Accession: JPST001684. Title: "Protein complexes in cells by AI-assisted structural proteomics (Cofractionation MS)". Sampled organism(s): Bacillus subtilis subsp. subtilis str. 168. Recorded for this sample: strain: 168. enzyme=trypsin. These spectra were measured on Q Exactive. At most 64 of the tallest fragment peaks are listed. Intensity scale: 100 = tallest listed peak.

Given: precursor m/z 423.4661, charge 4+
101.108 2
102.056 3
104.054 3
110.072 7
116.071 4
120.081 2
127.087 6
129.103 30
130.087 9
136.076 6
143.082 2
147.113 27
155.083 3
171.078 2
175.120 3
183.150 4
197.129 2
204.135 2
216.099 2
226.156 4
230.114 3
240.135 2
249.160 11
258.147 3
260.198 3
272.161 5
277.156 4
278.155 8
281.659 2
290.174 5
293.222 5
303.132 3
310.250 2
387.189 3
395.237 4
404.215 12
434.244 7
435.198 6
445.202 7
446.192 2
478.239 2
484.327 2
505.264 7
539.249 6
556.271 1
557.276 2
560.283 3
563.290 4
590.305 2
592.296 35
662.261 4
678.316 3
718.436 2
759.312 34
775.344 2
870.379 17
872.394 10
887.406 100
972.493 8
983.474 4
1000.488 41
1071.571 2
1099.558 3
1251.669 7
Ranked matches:
1) KPGMSRDDLVSTNE(me)K, probable
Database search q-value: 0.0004
From protein: Malate dehydrogenase (mdh, P49814)
Position in protein: 88-102
Protein's organism: Bacillus subtilis
Assignments:
147.113	y1+
290.174	y2+
404.215	y3+
505.264	y4+
592.296	y5+
226.156	b2+
887.406	b8+
1000.488	b9+
1099.558	b10+
129.103	y1-H2O+
130.087	y1-NH3+
272.161	y2-H2O+
387.189	y3-NH3+
870.379	b8-NH3+
435.198	b8-H2O++
101.108	a1+
972.493	a9+
1071.571	a10+
127.087	internal-PG-CO
155.083	internal-PG
216.099	internal-TN
303.132	internal-STN
446.192	internal-STNE(me)
104.054	immonium M